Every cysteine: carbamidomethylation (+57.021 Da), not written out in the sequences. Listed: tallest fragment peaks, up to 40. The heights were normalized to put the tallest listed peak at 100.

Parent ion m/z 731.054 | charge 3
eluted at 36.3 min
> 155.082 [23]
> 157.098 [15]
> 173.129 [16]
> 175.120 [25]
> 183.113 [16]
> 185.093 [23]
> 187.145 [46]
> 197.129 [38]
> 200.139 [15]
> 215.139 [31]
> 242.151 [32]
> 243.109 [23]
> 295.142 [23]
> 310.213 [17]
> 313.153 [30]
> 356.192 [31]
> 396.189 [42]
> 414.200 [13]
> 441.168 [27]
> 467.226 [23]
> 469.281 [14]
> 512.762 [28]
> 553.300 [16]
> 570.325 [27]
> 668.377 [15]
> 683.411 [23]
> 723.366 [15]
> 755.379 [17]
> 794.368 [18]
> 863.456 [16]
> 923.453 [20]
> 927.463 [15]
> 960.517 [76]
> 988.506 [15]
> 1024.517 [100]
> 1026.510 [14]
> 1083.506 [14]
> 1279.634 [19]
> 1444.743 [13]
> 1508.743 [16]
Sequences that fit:
#1 ITLQNIPSQTAPGFTAEM[+15.9949]KK	0.90
Chemical formula: C96H159N25O31S | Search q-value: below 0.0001 | From protein: Cytosolic carboxypeptidase 1 (AGTPBP1, Q9UPW5) | Observed mass: 2190.140 Da
Peak assignments: y9 1024.517; y9-CH4SO 960.517; a2 187.145; b2-H2O 197.129; internal LQN 356.192; b2 215.139; internal PSQ 313.153; y9++ 512.762; b5 570.325; internal PSQ-H2O 295.142; b6 683.411; b3-H2O 310.213; b5-NH3 553.300; y14 1508.743; y8 927.463; y6 723.366; internal LQNI 469.281; y14-CH4SO 1444.743; internal PSQT 414.200

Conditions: The sample was sourced from Homo sapiens. Experimental condition: strain: Flp-In T-REx HEK293; material: cell lysate; genotype: stable expression of EGFP-CALCOCO1; treatment: bait: EGFP-CALCOCO1; extract: GFP immunoprecipitate. The peptides come from proteins digested with trypsin. Peptides were fragmented with HCD and the spectra were recorded on Q Exactive.